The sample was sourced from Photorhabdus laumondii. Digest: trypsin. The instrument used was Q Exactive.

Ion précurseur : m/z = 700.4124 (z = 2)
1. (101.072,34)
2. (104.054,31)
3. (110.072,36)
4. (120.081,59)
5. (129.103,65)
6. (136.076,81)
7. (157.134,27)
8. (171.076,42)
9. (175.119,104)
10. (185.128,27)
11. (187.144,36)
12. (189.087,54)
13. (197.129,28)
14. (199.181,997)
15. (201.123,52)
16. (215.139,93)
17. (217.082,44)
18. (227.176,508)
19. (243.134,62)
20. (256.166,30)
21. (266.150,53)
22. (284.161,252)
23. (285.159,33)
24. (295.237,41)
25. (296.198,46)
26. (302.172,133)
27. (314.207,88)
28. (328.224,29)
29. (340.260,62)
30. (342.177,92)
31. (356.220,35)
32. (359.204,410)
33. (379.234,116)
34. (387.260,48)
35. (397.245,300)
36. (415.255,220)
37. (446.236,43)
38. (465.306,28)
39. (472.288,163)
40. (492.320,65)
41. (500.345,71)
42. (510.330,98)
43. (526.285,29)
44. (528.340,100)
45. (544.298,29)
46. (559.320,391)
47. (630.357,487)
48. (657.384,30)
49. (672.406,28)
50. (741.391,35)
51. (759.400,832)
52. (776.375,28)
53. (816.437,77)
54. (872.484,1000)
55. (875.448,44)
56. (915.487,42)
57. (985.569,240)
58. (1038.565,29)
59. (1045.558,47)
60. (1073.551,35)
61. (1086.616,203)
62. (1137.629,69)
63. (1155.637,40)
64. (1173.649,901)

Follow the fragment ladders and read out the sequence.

A precursor at m/z 700.4124 with charge 2+ means a neutral mass of 1398.810 Da.

Beginning at water plus a proton (19.018), read the y ions from the C-terminus:
y1 175.119: +156.101 = R
y3 359.204: +184.085 = a gap that could be P + S
y4 472.288: +113.084 = L/I
y5 559.320: +87.032 = S
y6 630.357: +71.037 = A
y7 759.400: +129.043 = E
y8 872.484: +113.084 = L/I
y9 985.569: +113.085 = L/I
y10 1086.616: +101.047 = T
y11 1173.649: +87.033 = S
What is left from the last y ion to MH+: 226.17 = tentatively L/I + L/I

With a proton (1.007) as the starting point, the b ladder from the N-terminus reads:
b2 227.176: +226.169 = tentatively L/I + L/I
b3 314.207: +87.031 = S
b4 415.255: +101.048 = T
b5 528.340: +113.085 = L/I

These singly charged ions give only part of the sequence: (226.169 Da)STLLEASL(184.085 Da)R. L stands for leucine or isoleucine, which have the same mass.

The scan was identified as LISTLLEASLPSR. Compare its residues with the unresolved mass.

226.169: LI, 226.168 by calculation
184.085: PS, 184.085 by calculation
Its calculated mass is 1398.808 Da, and the precursor gives 1398.810.

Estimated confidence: 0.99
Fragment assignments:
171.076	internal-ST-H2O
175.119	y1
187.144	internal-TL-CO
189.087	internal-ST
197.129	internal-TL-H2O
199.181	a2
201.123	internal-IS
215.139	internal-TL
227.176	b2
243.134	internal-LE
284.161	internal-IST-H2O
285.159	internal-IST-H2O iso1
296.198	b3-H2O
302.172	internal-IST
314.207	b3
328.224	internal-TLL
342.177	y3-NH3
356.220	internal-LLE
359.204	y3
387.260	a4
397.245	b4-H2O
415.255	b4
472.288	y4
500.345	a5
510.330	b5-H2O
528.340	b5
559.320	y5
630.357	y6
741.391	y7-H2O
759.400	y7
872.484	y8
985.569	y9
1086.616	y10
1155.637	y11-H2O
1173.649	y11